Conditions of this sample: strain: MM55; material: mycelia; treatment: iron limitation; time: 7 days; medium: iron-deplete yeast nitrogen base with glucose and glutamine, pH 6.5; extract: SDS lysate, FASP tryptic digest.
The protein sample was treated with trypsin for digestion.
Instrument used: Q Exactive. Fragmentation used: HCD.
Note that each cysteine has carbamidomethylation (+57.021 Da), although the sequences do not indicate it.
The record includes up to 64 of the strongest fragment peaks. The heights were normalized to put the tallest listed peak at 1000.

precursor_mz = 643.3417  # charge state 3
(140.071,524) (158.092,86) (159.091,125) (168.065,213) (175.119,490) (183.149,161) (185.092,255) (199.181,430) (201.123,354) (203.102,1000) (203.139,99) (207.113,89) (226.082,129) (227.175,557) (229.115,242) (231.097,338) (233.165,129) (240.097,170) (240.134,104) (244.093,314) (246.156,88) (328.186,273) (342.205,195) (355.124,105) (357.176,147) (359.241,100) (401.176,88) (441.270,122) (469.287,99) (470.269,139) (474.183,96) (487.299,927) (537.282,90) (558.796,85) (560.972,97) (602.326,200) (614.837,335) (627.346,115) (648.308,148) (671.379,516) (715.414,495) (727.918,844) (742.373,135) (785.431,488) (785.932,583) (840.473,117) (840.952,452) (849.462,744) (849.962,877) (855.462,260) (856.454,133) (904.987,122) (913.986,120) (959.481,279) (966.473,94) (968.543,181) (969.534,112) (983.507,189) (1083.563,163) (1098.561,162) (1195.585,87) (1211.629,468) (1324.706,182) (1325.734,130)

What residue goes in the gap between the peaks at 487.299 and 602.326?
It works out to 115.027, which fits aspartate (D) (residue mass 115.027).

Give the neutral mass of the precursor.
M = (m/z − 1.00728) × 3 = 1927.003 Da.

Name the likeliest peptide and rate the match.
TEQDILLREDLDQLAR
Reliability: firm

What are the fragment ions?
158.09 (y(1)-17), 175.12 (y(1)), 199.18 (internal-IL-28), 203.10 (a(2)), 227.18 (internal-IL), 231.10 (b(2)), 244.09 (internal-QD), 246.16 (y(2)), 342.21 (internal-DIL), 357.18 (internal-QDI), 359.24 (y(3)), 401.18 (internal-RED), 469.29 (y(4)-18), 470.27 (y(4)-17), 474.18 (b(4)), 487.30 (y(4)), 602.33 (y(5)), 614.84 (y(10)(2+)), 671.38 (y(11)(2+)), 715.41 (y(6)), 727.92 (y(12)(2+)), 785.43 (y(13)(2+)), 785.93 (y(13)(2+) iso1), 840.95 (y(14)-17(2+)), 849.46 (y(14)(2+)), 849.96 (y(14)(2+) iso1), 904.99 (y(15)-18(2+)), 913.99 (y(15)(2+)), 959.48 (y(8)), 969.53 (b(8)), 1195.59 (b(10)-18), 1211.63 (y(10)-17)

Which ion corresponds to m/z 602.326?
The annotation at m/z 602.326 is y(5), which stands for the last 5 residues (DQLAR), charge 1+.

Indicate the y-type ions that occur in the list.
y1, y2, y3, y4, y5, y6, y8, y10, y11, y12, y13, y14 and y15.